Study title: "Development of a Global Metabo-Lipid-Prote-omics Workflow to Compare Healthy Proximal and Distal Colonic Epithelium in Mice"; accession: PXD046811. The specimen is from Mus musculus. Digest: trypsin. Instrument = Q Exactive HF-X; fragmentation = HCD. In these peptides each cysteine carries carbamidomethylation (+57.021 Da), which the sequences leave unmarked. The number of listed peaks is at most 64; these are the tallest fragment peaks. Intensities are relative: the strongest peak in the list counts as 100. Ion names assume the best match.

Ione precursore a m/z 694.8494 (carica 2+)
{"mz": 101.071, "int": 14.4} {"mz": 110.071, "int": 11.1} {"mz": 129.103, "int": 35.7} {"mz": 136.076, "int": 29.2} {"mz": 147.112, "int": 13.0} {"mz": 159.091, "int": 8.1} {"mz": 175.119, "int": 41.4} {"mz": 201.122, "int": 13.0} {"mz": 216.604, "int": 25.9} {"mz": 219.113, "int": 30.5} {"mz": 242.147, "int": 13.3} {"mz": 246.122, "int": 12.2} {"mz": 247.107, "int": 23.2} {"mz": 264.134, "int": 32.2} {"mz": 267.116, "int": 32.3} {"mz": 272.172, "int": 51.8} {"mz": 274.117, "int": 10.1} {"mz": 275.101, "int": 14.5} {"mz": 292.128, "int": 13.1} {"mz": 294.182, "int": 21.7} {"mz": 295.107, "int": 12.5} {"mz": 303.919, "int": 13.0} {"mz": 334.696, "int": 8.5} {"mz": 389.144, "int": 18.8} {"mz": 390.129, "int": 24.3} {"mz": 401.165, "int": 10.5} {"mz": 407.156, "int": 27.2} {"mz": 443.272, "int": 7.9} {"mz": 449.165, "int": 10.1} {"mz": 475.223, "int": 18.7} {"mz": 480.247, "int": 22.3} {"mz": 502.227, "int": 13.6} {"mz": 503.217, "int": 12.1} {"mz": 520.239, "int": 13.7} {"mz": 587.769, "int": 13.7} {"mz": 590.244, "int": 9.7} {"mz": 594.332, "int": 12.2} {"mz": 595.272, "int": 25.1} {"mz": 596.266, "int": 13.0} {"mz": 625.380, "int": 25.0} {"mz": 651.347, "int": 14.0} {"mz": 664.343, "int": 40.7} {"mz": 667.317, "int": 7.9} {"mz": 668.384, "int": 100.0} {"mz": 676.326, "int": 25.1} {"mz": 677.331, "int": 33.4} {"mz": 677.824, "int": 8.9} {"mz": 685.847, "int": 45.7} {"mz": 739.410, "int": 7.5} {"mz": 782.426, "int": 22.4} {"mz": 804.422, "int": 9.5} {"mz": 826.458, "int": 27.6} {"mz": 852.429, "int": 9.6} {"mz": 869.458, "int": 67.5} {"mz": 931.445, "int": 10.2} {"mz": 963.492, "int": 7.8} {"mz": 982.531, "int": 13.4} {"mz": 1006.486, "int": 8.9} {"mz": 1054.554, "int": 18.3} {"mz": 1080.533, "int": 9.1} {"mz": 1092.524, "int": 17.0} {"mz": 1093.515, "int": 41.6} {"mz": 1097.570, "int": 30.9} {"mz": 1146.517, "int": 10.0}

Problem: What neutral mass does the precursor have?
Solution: Result 1387.684 Da; calc: (m/z − 1.00728) × 2.

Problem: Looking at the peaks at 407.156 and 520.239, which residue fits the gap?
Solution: The gap is 113.083, which matches leucine or isoleucine (L/I), residue mass 113.084.

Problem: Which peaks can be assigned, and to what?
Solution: 175.119 y1, 272.172 y2, 443.272 y3, 668.384 y5, 334.696 y5^2+, 782.426 y6, 869.458 y7, 1097.570 y9, 292.128 b2, 407.156 b3, 520.239 b4, 852.429 y7-NH3, 1080.533 y9-NH3, 274.117 b2-H2O, 275.101 b2-NH3, 389.144 b3-H2O, 390.129 b3-NH3, 502.227 b4-H2O, 503.217 b4-NH3, 590.244 b5-NH3, 101.071 a1, 264.134 a2, 685.847 precursor-H2O^2+, 201.122 int IS, 136.076 immonium Y

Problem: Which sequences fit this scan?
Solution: QYDISNPQK[+43.0058]PR
ID confidence: probable
Other contenders: -